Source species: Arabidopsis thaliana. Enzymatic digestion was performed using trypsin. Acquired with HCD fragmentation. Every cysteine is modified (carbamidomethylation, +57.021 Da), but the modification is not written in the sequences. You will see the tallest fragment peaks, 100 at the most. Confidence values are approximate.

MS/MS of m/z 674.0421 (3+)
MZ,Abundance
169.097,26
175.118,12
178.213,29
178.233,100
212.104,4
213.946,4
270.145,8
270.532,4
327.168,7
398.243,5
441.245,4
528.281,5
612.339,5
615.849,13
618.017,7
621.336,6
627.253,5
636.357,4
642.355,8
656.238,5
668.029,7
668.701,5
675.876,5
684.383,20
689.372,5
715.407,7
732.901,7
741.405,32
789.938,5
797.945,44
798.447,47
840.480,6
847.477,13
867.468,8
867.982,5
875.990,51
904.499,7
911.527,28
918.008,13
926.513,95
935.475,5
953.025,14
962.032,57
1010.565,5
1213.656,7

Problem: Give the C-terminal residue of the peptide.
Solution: R, arginine.

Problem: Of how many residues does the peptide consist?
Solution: Residue count: 19.

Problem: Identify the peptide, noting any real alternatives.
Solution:
#1 PATGVLNHYRPVAVSPSVR | 0.99

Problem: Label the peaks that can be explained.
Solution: 175.12 -> y1, 715.41 -> y7, 911.53 -> y9, 615.85 -> y11²⁺, 684.38 -> y12²⁺, 741.41 -> y13²⁺, 797.95 -> y14²⁺, 847.48 -> y15²⁺, 875.99 -> y16²⁺, 926.51 -> y17²⁺, 962.03 -> y18²⁺, 169.10 -> b2, 270.15 -> b3, 327.17 -> b4, 441.25 -> y4-NH3, 528.28 -> y5-NH3, 1213.66 -> y11-NH3, 675.88 -> y12-NH3²⁺, 867.47 -> y16-NH3²⁺, 918.01 -> y17-NH3²⁺, 953.03 -> y18-H2O²⁺, 935.48 -> b9-H2O, 668.03 -> precursor-H2O³⁺, 798.45 -> y14²⁺+i

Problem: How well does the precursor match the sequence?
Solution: The deviation from the calculated m/z of 674.0411 is +1.5 ppm.